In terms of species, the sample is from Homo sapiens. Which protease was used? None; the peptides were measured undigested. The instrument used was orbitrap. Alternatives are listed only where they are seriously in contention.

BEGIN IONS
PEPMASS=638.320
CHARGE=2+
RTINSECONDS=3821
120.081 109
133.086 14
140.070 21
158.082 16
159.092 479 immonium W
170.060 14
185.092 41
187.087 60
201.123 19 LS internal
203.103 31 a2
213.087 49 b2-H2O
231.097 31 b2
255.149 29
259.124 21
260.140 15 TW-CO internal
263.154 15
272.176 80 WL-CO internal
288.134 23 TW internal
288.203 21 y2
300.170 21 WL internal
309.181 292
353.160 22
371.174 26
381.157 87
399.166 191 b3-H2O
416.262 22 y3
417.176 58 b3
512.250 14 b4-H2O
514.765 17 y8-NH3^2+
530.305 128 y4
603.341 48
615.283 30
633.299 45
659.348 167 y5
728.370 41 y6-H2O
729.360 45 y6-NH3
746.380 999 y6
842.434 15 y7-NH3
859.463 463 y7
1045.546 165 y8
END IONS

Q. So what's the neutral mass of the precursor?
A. The value is 1274.625 Da, the product of (m/z − 1.00728) and 2.

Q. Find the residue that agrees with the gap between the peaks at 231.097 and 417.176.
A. They sit 186.079 apart, and that matches tryptophan (W) (residue mass 186.079).

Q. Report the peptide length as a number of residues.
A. Its length is 10 residues.

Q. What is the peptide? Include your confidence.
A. ETWLSENQRL
Conf.: 99%

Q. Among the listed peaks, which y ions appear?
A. y2, y3, y4, y5, y6, y7 and y8.

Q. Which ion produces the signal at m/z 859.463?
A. m/z 859.463 = y7; the last 7 residues (LSENQRL), charge 1+.

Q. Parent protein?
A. Spectrin beta chain, erythrocytic (SPTB, P11277), residues 435 to 444; it is shared, with other genes numbering 2.

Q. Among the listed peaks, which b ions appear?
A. b2 and b3.